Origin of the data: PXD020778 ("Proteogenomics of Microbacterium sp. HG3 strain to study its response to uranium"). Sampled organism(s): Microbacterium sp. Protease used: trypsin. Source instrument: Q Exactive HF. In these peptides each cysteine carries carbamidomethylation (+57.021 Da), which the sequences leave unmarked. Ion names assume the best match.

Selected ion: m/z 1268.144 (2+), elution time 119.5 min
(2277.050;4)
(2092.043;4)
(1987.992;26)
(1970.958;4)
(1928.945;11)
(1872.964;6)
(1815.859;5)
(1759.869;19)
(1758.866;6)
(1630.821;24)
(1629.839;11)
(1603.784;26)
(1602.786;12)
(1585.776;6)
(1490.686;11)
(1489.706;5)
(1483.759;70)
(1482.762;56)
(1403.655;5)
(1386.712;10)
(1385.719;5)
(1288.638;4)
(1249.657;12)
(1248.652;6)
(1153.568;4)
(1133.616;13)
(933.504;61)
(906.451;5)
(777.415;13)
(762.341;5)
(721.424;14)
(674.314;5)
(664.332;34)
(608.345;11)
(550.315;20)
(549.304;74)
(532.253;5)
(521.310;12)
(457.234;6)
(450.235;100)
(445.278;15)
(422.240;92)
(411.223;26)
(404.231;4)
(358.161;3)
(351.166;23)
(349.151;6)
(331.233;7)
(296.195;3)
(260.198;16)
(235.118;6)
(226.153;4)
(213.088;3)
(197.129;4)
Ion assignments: y2 (260.20), y3 (331.23), y4 (445.28), y5 (608.35), y6 (721.42), y8 (933.50), y10 (1133.62), y11 (1248.65), y12 (1385.72), y13 (1482.76), y14 (1629.84), y15 (1758.87), b4 (351.17), b5 (450.24), b6 (549.30), b7 (664.33), b8 (777.42), b9 (906.45), b14 (1489.71), b15 (1602.79), b15-17 (1585.78), a5 (422.24), a6 (521.31), int. PV (197.13), int. PD (213.09), int. PH (235.12), int. PVV (296.20), int. YNA (349.15), int. DIE (358.16), int. PVVD (411.22), int. VDIE (457.23), int. PDIYNA (674.31), y13+i (1483.76)
Best hit: VN(-17.03)GPVVDIEFPHDSIPDIYNALK
Match probability: 70%
Could also be: none
Measured neutral mass: 2534.273 Da